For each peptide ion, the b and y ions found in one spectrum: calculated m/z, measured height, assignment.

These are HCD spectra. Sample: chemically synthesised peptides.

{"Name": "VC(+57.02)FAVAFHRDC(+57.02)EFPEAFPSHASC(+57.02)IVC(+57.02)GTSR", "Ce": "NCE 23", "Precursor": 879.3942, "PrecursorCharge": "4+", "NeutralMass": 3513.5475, "mz_array": [1085.823,938.427,260.106,820.361,980.099,1013.122,1039.466,716.327,907.397,956.420,1036.801,478.212,1042.461,826.037,802.358,407.175,1011.962,175.119,746.827,1134.504,624.285,795.386,825.380,1110.503,952.434,792.403,679.319,577.280,580.251,625.954], "intensity_array": [1.00,0.59,0.58,0.52,0.48,0.41,0.38,0.34,0.33,0.31,0.25,0.24,0.23,0.22,0.22,0.21,0.20,0.18,0.18,0.17,0.17,0.17,0.17,0.16,0.16,0.16,0.13,0.13,0.13,0.10], "annotation": ["y(28)^3","y(17)^2","b(2)","b(13)^2","y(25)^3","y(26)^3","y(9)","y(13)^2","y(23)^3","y(24)^3","y(27)^3","b(4)","b(17)^2","b(21)^3","b(20)^3","b(3)","y(18)^2","y(1)","b(12)^2","b(19)^2","y(11)^2","b(7)","y(15)^2","y(10)","y(8)","y(7)","y(6)","b(5)","y(5)","y(17)^3"]}

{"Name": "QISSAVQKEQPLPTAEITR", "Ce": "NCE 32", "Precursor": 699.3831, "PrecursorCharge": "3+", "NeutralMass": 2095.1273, "mz_array": [787.431,997.568,394.219,928.000,242.150,690.378,1254.669,589.330,1125.626,175.119,691.886,389.251,900.515,518.293,884.484,486.261,1382.764,805.449,971.516,329.182,755.915,1099.574,499.287,586.320,276.167,550.291,984.542,714.378,840.968,1510.822,655.359,487.251,416.214], "intensity_array": [1.00,0.35,0.16,0.15,0.11,0.09,0.07,0.07,0.06,0.05,0.05,0.04,0.04,0.04,0.03,0.03,0.03,0.03,0.03,0.03,0.02,0.02,0.02,0.02,0.02,0.01,0.01,0.01,0.01,0.01,0.01,0.01,0.01], "annotation": ["y(7)","y(9)","y(7)^2","y(17)^2","b(2)","y(6)","y(11)","y(5)","y(10)","y(1)","y(12)^2","y(3)","y(8)","y(4)","y(16)^2","b(9)^2","y(12)","y(14)^2","b(9)","b(3)","y(13)^2","b(10)","y(9)^2","b(6)","y(2)","b(10)^2","y(18)^2","b(7)","y(15)^2","y(13)","b(12)^2","b(5)","b(4)"]}

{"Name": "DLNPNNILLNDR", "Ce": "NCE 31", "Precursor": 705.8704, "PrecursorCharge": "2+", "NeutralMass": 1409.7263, "mz_array": [1068.580,630.357,534.793,517.273,229.118,857.484,404.189,743.441,971.527,175.119,343.161,1182.623,591.815,290.146,894.468,781.384,440.214,668.300,554.257,648.357,486.267], "intensity_array": [1.00,0.58,0.52,0.32,0.29,0.25,0.18,0.18,0.15,0.12,0.10,0.09,0.08,0.05,0.03,0.02,0.02,0.02,0.01,0.01,0.01], "annotation": ["y(9)","y(5)","y(9)^2","y(4)","b(2)","y(7)","y(3)","y(6)","y(8)","y(1)","b(3)","y(10)","y(10)^2","y(2)","b(8)","b(7)","b(4)","b(6)","b(5)","y(11)^2","y(8)^2"]}

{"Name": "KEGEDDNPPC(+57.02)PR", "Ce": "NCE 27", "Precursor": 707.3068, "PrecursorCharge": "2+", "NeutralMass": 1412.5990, "mz_array": [626.308,1156.469,740.351,1285.511,674.263,855.378,788.306,970.405,529.255,559.236,272.172,1142.442,258.145,444.209,1099.447,885.358,432.202,175.119,315.166,643.259], "intensity_array": [1.00,0.63,0.61,0.50,0.35,0.26,0.25,0.23,0.18,0.16,0.15,0.08,0.08,0.06,0.06,0.05,0.04,0.03,0.03,0.01], "annotation": ["y(5)","y(10)","y(6)","y(11)","b(6)","y(7)","b(7)","y(8)","y(4)","b(5)","y(2)","b(10)","b(2)","b(4)","y(9)","b(8)","y(3)","y(1)","b(3)","y(11)^2"]}